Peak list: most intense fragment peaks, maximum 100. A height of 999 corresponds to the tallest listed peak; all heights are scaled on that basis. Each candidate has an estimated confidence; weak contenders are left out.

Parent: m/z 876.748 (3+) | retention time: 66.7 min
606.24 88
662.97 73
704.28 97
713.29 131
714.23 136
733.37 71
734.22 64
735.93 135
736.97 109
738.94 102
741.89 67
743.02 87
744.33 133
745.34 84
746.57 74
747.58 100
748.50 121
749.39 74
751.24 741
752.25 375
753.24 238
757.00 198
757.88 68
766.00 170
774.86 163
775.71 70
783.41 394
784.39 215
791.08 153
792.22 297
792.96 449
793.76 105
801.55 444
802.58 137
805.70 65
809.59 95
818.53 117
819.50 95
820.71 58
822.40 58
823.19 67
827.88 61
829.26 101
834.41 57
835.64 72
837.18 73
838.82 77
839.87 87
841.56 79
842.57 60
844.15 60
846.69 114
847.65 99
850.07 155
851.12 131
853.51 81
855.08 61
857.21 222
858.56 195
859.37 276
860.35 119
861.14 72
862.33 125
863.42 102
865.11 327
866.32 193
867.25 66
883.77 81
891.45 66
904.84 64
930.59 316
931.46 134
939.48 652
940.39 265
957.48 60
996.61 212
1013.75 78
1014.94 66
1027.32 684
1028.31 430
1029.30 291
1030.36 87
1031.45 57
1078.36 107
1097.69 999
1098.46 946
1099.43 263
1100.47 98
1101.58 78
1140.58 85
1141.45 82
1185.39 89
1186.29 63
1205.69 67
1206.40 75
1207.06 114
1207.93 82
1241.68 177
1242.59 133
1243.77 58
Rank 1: AYHEQLSVAEITTSAFEPSSMMAK, 0.90
Mods: none
Elemental formula: C114H178N28O39S2
Explained intensity: 27%
Measured neutral mass: 2627.222 Da
Assigned peaks: y7 = 751.24 | y9 = 1027.32 | b17^2 = 939.48 | b15^2 = 801.55 | y9+i = 1028.31 | y7+i = 752.25 | b17-H2O^2 = 930.59 | b23^2 or b11 = 1241.68 | b14^2 = 766.00 | y8-H2O = 862.33 | b7 = 829.26 | y11 = 1185.39 | b21^2 = 1140.58 | y7-H2O = 733.37 | y11+i = 1186.29

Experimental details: Digestion: trypsin. Frag. method: CID. Fragment m/z values are accurate only to about 0.5.